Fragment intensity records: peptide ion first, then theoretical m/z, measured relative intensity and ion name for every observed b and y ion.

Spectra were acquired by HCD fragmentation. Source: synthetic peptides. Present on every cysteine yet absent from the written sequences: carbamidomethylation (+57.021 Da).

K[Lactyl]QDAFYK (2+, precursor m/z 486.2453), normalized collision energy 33
147.113 78 y1
310.176 100 y2
329.182 41 b2
413.193 4 b6^2+
444.209 34 b3
457.245 31 y3
515.246 33 b4
528.282 36 y4
643.309 98 y5
662.314 8 b5
771.367 40 y6
825.378 10 b6

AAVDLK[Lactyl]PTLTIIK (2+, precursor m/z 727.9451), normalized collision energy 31
143.081 22 b2
147.113 14 y1
242.150 13 b3
260.197 4 y2
357.177 23 b4
373.281 5 y3
393.260 2 y7^2+
470.261 8 b5
474.329 11 y4
493.318 13 y8^2+
549.860 1 y9^2+
587.413 4 y5
607.374 1 y10^2+
656.908 1 y11^2+
670.377 3 b6
688.460 3 y6
785.513 100 y7
868.477 1 b8
981.562 3 b9
985.629 24 y8
1082.609 1 b10
1098.713 6 y9
1213.740 10 y10
1312.809 1 y11

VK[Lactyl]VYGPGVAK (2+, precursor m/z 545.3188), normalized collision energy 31
147.113 28 y1
218.150 18 y2
236.150 1 y5^2+
300.192 100 b2
317.218 5 y3
358.703 1 b6^2+
374.240 5 y4
395.727 1 y8^2+
399.260 22 b3
471.293 20 y5
495.785 9 y9^2+
528.314 44 y6
562.324 1 b4
619.345 1 b5
691.377 65 y7
716.398 1 b6
773.419 7 b7
790.446 82 y8
872.488 2 b8
943.525 1 b9
990.562 14 y9

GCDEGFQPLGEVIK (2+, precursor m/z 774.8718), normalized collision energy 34
147.113 86 y1
218.059 22 b2
260.197 30 y2
333.086 26 b3
359.265 10 y3
545.329 31 y5
746.361 14 y13^2+
755.466 100 y7
883.525 10 y8
1030.593 14 y9
1087.615 22 y10
1331.684 10 y12

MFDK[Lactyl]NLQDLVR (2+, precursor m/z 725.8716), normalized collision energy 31
175.119 57 y1
274.187 25 y2
279.116 31 b2
372.224 1 y6^2+
387.271 35 y3
394.143 19 b3
502.298 40 y4
529.304 3 y8^2+
586.817 4 y9^2+
594.259 9 b4
630.357 67 y5
660.351 7 y10^2+
708.302 6 b5
743.441 64 y6
821.386 7 b6
857.484 100 y7
949.445 1 b7
1057.600 33 y8
1064.472 1 b8
1172.627 83 y9
1276.624 1 b10
1319.695 12 y10

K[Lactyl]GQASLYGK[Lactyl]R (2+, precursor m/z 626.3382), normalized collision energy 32
175.119 48 y1
258.145 57 b2
329.182 32 b6^2+
375.235 2 y2
386.203 91 b3
410.714 1 b7^2+
432.257 68 y3
439.224 8 b8^2+
457.241 23 b4
544.273 3 b5
595.320 77 y4
708.404 44 y5
795.436 100 y6
820.420 3 b7
866.473 95 y7
877.441 1 b8
994.532 45 y8
1051.553 71 y9
1077.557 2 b9